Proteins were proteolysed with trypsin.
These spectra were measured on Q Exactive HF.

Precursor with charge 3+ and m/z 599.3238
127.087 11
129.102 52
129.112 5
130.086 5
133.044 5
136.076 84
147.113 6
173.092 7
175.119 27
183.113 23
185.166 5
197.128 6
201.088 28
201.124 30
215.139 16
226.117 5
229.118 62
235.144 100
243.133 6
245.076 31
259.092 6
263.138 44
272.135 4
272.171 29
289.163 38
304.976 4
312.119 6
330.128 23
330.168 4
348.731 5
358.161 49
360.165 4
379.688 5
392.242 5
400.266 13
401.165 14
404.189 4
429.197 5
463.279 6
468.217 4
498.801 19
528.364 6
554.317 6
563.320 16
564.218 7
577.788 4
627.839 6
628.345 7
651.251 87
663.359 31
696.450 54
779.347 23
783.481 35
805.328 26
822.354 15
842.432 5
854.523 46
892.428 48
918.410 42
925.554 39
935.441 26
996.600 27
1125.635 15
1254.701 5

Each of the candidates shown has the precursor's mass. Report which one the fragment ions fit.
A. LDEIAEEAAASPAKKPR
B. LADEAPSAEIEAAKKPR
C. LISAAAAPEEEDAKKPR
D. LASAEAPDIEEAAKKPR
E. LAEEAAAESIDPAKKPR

A, which is LDEIAEEAAASPAKKPR. The b and y ions that match come to 19 for A, 5 for B, 4 for C, 4 for D and 6 for E.

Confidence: firm
Peak annotations:
m/z 129.112: imm. R
m/z 175.119: y1
m/z 201.124: a2
m/z 229.118: b2
m/z 272.171: y2
m/z 312.119: internal AEE-H2O
m/z 330.128: internal AEE
m/z 330.168: a3
m/z 348.731: y6^2
m/z 358.161: b3
m/z 392.242: y7^2
m/z 400.266: y3
m/z 401.165: internal AEEA
m/z 429.197: internal DEIA
m/z 463.279: y9^2
m/z 498.801: y10^2
m/z 528.364: y4
m/z 554.317: y11-H2O^2
m/z 563.320: y11^2
m/z 627.839: y12^2
m/z 628.345: y12^2 isotope
m/z 663.359: y13^2
m/z 696.450: y6
m/z 783.481: y7
m/z 854.523: y8
m/z 925.554: y9
m/z 996.600: y10
m/z 1125.635: y11